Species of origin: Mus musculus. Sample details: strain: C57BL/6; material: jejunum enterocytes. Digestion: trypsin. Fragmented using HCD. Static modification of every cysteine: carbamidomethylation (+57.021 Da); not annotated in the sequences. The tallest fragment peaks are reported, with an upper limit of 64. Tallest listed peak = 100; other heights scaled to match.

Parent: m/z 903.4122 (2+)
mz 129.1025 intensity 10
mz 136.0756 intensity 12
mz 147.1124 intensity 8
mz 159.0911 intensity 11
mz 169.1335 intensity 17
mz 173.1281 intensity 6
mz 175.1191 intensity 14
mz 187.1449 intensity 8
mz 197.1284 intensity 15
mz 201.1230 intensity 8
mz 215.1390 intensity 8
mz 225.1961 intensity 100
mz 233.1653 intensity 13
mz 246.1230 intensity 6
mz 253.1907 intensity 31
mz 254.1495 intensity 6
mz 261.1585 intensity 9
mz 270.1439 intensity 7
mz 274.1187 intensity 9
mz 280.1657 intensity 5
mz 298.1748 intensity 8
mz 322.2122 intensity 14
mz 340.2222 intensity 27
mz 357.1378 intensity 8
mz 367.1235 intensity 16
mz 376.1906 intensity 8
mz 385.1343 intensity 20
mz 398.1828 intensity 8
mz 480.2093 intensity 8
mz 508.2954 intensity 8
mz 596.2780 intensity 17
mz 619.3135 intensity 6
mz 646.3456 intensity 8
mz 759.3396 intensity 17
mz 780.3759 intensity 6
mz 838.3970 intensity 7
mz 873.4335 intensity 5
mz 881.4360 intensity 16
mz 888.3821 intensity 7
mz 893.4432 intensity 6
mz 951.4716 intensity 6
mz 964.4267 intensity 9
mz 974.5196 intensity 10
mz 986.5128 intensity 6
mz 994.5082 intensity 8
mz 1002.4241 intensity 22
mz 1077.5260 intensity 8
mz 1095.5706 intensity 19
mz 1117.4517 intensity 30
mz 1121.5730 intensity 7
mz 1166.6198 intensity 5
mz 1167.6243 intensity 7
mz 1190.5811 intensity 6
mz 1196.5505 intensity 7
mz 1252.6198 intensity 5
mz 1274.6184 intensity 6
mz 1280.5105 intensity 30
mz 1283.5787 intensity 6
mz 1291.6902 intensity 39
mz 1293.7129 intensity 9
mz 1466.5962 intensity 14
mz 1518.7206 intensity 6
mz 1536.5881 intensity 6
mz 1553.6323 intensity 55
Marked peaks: y1 +R = 175.1191 | y3 +SN = 376.1906 | y5 +GY = 596.2780 | y6 +Y = 759.3396 | y7 +E = 888.3821 | y8 +N = 1002.4241 | y9 +D = 1117.4517 | y10 +Y = 1280.5105 | y11 +W = 1466.5962 | y12 +S = 1553.6323 | b2 +(+26)-LI = 253.1907 | b3 +S = 340.2222 | y12-NH3 = 1536.5881 | b3-H2O = 322.2122 | b4-H2O = 508.2954 | a2 = 225.1961 | IS-CO internal = 173.1281 | IS internal = 201.1230 | SW-CO internal = 246.1230 | SW internal = 274.1187 | imm(Y) = 136.0756 | imm(W) = 159.0911
Plausible peptides:
1. (+26)-LISWYDNEYGYSNR, 80%
Neutral mass: 1804.810 Da